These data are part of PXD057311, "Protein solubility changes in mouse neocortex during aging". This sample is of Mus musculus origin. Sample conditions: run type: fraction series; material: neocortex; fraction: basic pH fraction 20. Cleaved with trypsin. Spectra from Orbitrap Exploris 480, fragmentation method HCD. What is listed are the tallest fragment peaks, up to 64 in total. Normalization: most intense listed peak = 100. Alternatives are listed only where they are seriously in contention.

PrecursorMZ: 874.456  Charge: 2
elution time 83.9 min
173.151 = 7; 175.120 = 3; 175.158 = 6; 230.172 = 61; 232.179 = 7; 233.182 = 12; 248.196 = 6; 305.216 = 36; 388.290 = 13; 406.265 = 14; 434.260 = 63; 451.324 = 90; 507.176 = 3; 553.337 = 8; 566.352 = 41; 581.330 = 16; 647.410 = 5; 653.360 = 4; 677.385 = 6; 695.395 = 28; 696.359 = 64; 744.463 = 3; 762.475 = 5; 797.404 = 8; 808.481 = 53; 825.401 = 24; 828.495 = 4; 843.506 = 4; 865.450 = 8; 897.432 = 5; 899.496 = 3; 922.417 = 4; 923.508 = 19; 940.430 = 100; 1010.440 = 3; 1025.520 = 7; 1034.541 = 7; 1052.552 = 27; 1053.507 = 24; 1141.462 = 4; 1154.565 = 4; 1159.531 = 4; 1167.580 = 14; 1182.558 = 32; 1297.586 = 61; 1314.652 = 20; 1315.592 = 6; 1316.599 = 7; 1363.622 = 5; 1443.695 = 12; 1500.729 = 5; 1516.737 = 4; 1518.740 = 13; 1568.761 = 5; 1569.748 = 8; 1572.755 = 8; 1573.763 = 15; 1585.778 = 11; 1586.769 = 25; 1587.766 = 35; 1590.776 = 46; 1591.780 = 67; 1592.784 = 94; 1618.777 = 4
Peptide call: [+304.2071]-EFDEDLEDK[+304.2071]
P(correct): 99%
Also possible: none
Molecular formula: C64[13C]14H120N12[15N]4O28; Matched intensity: 60%; Bonds covered: 8 of 8; Measured neutral mass: 1746.897 Da
Identified fragments:
173.151 = 7 = ?; 175.120 = 3 = ?; 175.158 = 6 = ?; 230.172 = 61 = ?; 232.179 = 7 = ?; 233.182 = 12 = ?; 248.196 = 6 = ?; 305.216 = 36 = whole tag; 388.290 = 13 = ?; 406.265 = 14 = a1; 434.260 = 63 = b1; 451.324 = 90 = y1; 507.176 = 3 = int FDED; 553.337 = 8 = a2; 566.352 = 41 = y2; 581.330 = 16 = b2; 647.410 = 5 = ?; 653.360 = 4 = ?; 677.385 = 6 = y3-H2O; 695.395 = 28 = y3; 696.359 = 64 = b3; 744.463 = 3 = ?; 762.475 = 5 = ?; 797.404 = 8 = a4; 808.481 = 53 = y4; 825.401 = 24 = b4; 828.495 = 4 = ?; 843.506 = 4 = ?; 865.450 = 8 = prec-H2O 2+; 897.432 = 5 = ?; 899.496 = 3 = ?; 922.417 = 4 = b5-H2O; 923.508 = 19 = y5; 940.430 = 100 = b5; 1010.440 = 3 = ?; 1025.520 = 7 = a6; 1034.541 = 7 = y6-H2O; 1052.552 = 27 = y6; 1053.507 = 24 = b6; 1141.462 = 4 = ?; 1154.565 = 4 = a7; 1159.531 = 4 = ?; 1167.580 = 14 = y7; 1182.558 = 32 = b7; 1297.586 = 61 = b8; 1314.652 = 20 = y8; 1315.592 = 6 = ?; 1316.599 = 7 = ?; 1363.622 = 5 = ?; 1443.695 = 12 = ?; 1500.729 = 5 = ?; 1516.737 = 4 = ?; 1518.740 = 13 = ?; 1568.761 = 5 = ?; 1569.748 = 8 = ?; 1572.755 = 8 = ?; 1573.763 = 15 = ?; 1585.778 = 11 = ?; 1586.769 = 25 = ?; 1587.766 = 35 = ?; 1590.776 = 46 = ?; 1591.780 = 67 = ?; 1592.784 = 94 = ?; 1618.777 = 4 = ?